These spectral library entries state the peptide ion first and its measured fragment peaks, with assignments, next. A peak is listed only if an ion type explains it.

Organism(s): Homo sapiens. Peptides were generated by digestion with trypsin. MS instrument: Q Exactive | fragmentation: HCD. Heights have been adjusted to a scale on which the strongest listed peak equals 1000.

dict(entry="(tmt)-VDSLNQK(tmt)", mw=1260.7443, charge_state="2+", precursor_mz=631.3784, m_z=[230.170, 301.244, 329.239, 376.275, 444.264, 487.309, 504.335, 531.299, 616.388, 618.378, 644.388, 731.468, 758.425, 818.498, 858.487, 886.485, 933.517], intensity=[1000, 124, 133, 343, 158, 75, 139, 86, 41, 106, 34, 24, 72, 112, 24, 64, 126], label=["whole tag", "a1+", "b1+", "y1+", "b2+", "y2-NH3+", "y2+", "b3+", "a4+", "y3+", "b4+", "y4+", "b5+", "y5+", "a6+", "b6+", "y6+"])
Assignment confidence: near certain

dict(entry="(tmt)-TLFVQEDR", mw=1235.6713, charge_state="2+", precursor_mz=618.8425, m_z=[120.081, 158.092, 175.119, 230.170, 273.119, 290.146, 303.224, 331.218, 416.308, 426.294, 444.302, 563.376, 591.371, 646.317, 662.447, 690.439, 793.384, 818.500, 906.468, 947.534, 1062.570], intensity=[172, 125, 779, 1000, 92, 295, 109, 268, 67, 59, 347, 94, 522, 67, 52, 226, 103, 112, 126, 73, 86], label=["immonium F", "y1-NH3+", "y1+", "whole tag", "y2-NH3+", "y2+", "a1+", "b1+", "a2+", "b2-H2O+", "b2+", "a3+", "b3+", "y5+", "a4+", "b4+", "y6+", "b5+", "y7+", "b6+", "b7+"])
Assignment confidence: near certain

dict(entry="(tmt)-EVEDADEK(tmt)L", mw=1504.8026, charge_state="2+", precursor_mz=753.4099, m_z=[230.170, 331.217, 359.212, 430.286, 458.281, 489.359, 587.326, 618.403, 687.860, 702.352, 733.431, 804.468, 888.415, 1147.606], intensity=[1000, 278, 474, 52, 174, 184, 69, 328, 63, 309, 48, 235, 494, 76], label=["whole tag", "a1+", "b1+", "a2+", "b2+", "y2+", "b3+", "y3+", "b8++", "b4+", "y4+", "y5+", "b6+", "y8+"])
Assignment confidence: near certain

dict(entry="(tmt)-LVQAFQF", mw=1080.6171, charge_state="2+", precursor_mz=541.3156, m_z=[120.081, 166.086, 230.170, 276.134, 277.118, 294.144, 315.259, 343.254, 414.328, 442.323, 570.381, 613.423, 624.392, 641.418, 760.494, 788.488], intensity=[910, 133, 127, 277, 129, 11, 111, 294, 69, 439, 1000, 184, 15, 743, 90, 94], label=["immonium F", "y1+", "whole tag", "y2-H2O+", "y2-NH3+", "y2+", "a1+", "b1+", "a2+", "b2+", "b3+", "a4+", "b4-NH3+", "b4+", "a5+", "b5+"])
Assignment confidence: near certain

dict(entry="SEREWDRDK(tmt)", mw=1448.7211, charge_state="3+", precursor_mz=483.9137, m_z=[159.091, 189.087, 217.082, 230.170, 324.205, 373.182, 376.275, 411.889, 472.232, 473.290, 474.759, 491.303, 502.225, 537.733, 539.279, 608.817, 630.379, 688.303, 745.403, 803.331], intensity=[82, 257, 150, 1000, 421, 60, 526, 164, 47, 41, 188, 195, 88, 66, 163, 293, 44, 76, 70, 354], label=["immonium W", "a2+", "b2+", "whole tag", "y3++", "b3+", "y1+", "y7+++", "REW internal", "y2-H2O+", "y5++", "y2+", "b4+", "b8++", "y6++", "y7-NH3++", "y3-NH3+", "b5+", "y4-NH3+", "b6+"])
Assignment confidence: near certain

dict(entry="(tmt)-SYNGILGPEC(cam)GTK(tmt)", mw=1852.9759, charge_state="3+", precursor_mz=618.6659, m_z=[133.043, 136.076, 155.082, 199.108, 227.103, 230.170, 284.124, 289.207, 317.202, 376.276, 387.133, 451.734, 452.236, 452.270, 460.740, 477.324, 480.267, 516.334, 534.345, 566.315, 594.308, 623.337, 651.330, 676.365, 694.376, 736.420, 764.414, 805.410, 823.415, 877.498, 920.474, 934.522, 977.495], intensity=[56, 27, 171, 194, 211, 594, 118, 47, 98, 562, 59, 26, 26, 25, 89, 231, 99, 64, 500, 45, 242, 95, 1000, 52, 431, 531, 627, 97, 129, 220, 108, 151, 92], label=["immonium C(cam)", "immonium Y", "GP internal", "PE-CO internal", "PE internal", "whole tag", "GPE internal", "a1+", "b1+", "y1+", "PEC(cam) internal", "y6-H2O++", "y6-H2O++ M+1", "a2+", "y6++", "y2+", "b2+", "y3-H2O+", "y3+", "a3+", "b3+", "a4+", "b4+", "y4-H2O+", "y4+", "a5+", "b5+", "y5-H2O+", "y5+", "b6+", "y6+", "b7+", "y7+"])
Assignment confidence: near certain